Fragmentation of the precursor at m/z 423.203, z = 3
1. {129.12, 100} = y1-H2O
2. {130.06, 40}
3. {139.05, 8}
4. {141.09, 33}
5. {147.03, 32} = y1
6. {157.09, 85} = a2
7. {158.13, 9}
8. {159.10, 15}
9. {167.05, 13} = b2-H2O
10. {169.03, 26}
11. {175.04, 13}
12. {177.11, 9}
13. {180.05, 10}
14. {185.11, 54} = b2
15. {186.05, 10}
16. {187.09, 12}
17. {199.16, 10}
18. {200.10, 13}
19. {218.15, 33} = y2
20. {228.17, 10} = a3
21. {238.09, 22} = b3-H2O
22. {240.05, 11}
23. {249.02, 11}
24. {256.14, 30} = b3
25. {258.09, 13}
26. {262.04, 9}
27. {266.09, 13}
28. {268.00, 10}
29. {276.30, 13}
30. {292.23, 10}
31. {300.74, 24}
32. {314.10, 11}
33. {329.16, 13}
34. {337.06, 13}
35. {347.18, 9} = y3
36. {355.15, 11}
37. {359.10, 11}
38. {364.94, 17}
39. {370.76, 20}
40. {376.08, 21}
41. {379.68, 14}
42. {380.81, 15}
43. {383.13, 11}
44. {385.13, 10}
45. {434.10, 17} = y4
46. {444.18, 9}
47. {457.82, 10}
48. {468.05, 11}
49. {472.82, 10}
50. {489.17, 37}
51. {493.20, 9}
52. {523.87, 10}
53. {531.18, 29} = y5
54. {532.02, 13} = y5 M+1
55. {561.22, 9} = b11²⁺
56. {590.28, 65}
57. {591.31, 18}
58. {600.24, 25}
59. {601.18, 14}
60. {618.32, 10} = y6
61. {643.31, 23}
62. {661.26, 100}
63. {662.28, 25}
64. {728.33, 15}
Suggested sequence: SPAS(ph)VKSPSEAK (uncertain, 50%); or SPASVKS(ph)PSEAK (uncertain, 45%)
Too few site-determining ions to place the modification firmly.
Measured neutral mass: 1266.587 Da

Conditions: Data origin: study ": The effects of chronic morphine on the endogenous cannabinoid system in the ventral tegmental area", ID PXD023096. The sample is from Rattus norvegicus. For these measurements the instrument was Orbitrap Fusion Lumos. Expect fragment mass errors of up to 0.5 m/z.